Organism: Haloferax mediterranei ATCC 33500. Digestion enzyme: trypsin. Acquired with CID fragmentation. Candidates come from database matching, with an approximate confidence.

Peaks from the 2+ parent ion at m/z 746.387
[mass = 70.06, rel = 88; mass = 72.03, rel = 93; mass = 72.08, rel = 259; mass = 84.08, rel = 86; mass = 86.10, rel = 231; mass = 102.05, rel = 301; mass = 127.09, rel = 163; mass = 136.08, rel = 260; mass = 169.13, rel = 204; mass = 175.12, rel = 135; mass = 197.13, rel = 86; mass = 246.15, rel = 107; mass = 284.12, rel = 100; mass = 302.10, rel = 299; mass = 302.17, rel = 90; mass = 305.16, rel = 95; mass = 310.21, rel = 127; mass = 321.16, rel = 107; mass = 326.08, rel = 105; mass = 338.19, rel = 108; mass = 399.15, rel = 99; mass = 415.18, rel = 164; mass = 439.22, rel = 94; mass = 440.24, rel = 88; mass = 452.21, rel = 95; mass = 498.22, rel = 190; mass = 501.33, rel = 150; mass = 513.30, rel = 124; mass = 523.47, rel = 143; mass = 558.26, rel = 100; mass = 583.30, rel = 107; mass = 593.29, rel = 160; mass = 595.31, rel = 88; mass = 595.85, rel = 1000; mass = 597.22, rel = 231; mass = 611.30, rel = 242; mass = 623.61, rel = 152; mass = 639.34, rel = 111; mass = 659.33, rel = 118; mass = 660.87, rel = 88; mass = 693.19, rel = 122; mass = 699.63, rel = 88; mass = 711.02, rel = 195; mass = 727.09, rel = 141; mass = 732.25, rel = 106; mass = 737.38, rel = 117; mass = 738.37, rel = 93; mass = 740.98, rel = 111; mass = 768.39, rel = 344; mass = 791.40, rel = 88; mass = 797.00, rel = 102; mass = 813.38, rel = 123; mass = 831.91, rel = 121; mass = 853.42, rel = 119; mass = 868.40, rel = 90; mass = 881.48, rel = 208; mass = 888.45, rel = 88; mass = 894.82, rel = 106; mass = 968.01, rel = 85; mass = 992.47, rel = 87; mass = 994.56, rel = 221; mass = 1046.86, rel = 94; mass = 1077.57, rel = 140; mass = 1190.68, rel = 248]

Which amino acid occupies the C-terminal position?
Arginine (R).

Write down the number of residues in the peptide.
A total of 13 residues.

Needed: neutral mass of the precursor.
The value is 1490.759 Da, the product of (m/z − 1.00728) and 2.

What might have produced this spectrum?
N[+0.9840]GEPVLIESLTYR
Confidence: firm, 98%
Runners-up: -

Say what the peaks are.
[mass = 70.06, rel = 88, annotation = immonium P; mass = 72.03, rel = 93, annotation = n/a; mass = 72.08, rel = 259, annotation = immonium V; mass = 84.08, rel = 86, annotation = n/a; mass = 86.10, rel = 231, annotation = immonium L/I; mass = 102.05, rel = 301, annotation = immonium E; mass = 127.09, rel = 163, annotation = n/a; mass = 136.08, rel = 260, annotation = immonium Y; mass = 169.13, rel = 204, annotation = internal PV-CO; mass = 175.12, rel = 135, annotation = y1; mass = 197.13, rel = 86, annotation = internal PV; mass = 246.15, rel = 107, annotation = n/a; mass = 284.12, rel = 100, annotation = internal GEP; mass = 302.10, rel = 299, annotation = b3; mass = 302.17, rel = 90, annotation = n/a; mass = 305.16, rel = 95, annotation = n/a; mass = 310.21, rel = 127, annotation = internal PVL; mass = 321.16, rel = 107, annotation = y2-NH3; mass = 326.08, rel = 105, annotation = n/a; mass = 338.19, rel = 108, annotation = y2; mass = 399.15, rel = 99, annotation = b4; mass = 415.18, rel = 164, annotation = n/a; mass = 439.22, rel = 94, annotation = y3; mass = 440.24, rel = 88, annotation = n/a; mass = 452.21, rel = 95, annotation = n/a; mass = 498.22, rel = 190, annotation = b5; mass = 501.33, rel = 150, annotation = n/a; mass = 513.30, rel = 124, annotation = n/a; mass = 523.47, rel = 143, annotation = n/a; mass = 558.26, rel = 100, annotation = n/a; mass = 583.30, rel = 107, annotation = a6; mass = 593.29, rel = 160, annotation = b6-H2O; mass = 595.31, rel = 88, annotation = n/a; mass = 595.85, rel = 1000, annotation = y10++; mass = 597.22, rel = 231, annotation = n/a; mass = 611.30, rel = 242, annotation = b6; mass = 623.61, rel = 152, annotation = n/a; mass = 639.34, rel = 111, annotation = y5; mass = 659.33, rel = 118, annotation = n/a; mass = 660.87, rel = 88, annotation = n/a; mass = 693.19, rel = 122, annotation = n/a; mass = 699.63, rel = 88, annotation = n/a; mass = 711.02, rel = 195, annotation = n/a; mass = 727.09, rel = 141, annotation = n/a; mass = 732.25, rel = 106, annotation = n/a; mass = 737.38, rel = 117, annotation = parent-H2O++; mass = 738.37, rel = 93, annotation = n/a; mass = 740.98, rel = 111, annotation = n/a; mass = 768.39, rel = 344, annotation = y6; mass = 791.40, rel = 88, annotation = n/a; mass = 797.00, rel = 102, annotation = n/a; mass = 813.38, rel = 123, annotation = n/a; mass = 831.91, rel = 121, annotation = n/a; mass = 853.42, rel = 119, annotation = b8; mass = 868.40, rel = 90, annotation = n/a; mass = 881.48, rel = 208, annotation = y7; mass = 888.45, rel = 88, annotation = n/a; mass = 894.82, rel = 106, annotation = n/a; mass = 968.01, rel = 85, annotation = n/a; mass = 992.47, rel = 87, annotation = n/a; mass = 994.56, rel = 221, annotation = y8; mass = 1046.86, rel = 94, annotation = n/a; mass = 1077.57, rel = 140, annotation = n/a; mass = 1190.68, rel = 248, annotation = y10]